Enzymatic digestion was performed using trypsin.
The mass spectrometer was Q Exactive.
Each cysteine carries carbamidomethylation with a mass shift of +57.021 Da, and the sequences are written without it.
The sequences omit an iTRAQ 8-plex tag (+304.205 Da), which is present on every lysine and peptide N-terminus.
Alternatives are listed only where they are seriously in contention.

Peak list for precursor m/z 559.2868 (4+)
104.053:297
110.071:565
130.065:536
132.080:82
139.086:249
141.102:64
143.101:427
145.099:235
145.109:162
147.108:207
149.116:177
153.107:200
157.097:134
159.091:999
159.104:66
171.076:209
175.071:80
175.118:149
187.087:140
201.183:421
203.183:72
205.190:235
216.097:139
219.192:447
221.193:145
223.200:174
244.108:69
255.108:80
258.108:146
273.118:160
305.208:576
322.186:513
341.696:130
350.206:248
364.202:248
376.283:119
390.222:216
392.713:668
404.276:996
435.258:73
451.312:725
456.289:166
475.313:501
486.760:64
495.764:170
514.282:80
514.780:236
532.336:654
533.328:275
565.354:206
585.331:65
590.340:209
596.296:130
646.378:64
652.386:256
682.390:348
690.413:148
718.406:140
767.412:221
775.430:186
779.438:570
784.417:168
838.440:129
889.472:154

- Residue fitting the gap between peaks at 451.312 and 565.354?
  Difference 114.042, in line with asparagine (N) (residue mass 114.043).

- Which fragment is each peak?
    451.312 y(1)
  565.354 y(2)
  652.386 y(3)
  767.412 y(4)
  838.440 y(5)
  404.276 b(1)
  475.313 b(2)
  532.336 b(3)
  718.406 b(4)
  775.430 b(5)
  889.472 b(6)
  376.283 a(1)
  690.413 a(4)
  273.118 internal GNT
  104.053 immonium M
  159.091 immonium W
  305.208 tag ion

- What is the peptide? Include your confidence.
  VAGWGNTMSSTADSNK
Certainty: 0.99

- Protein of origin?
  trypsin (trp, H3K3Y6), residues 138 to 153 (other genes whose proteins hold it: 2).

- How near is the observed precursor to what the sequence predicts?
  -3.5 ppm, based on a calculated m/z of 559.2887.

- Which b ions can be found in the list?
  b1, b2, b3, b4, b5 and b6.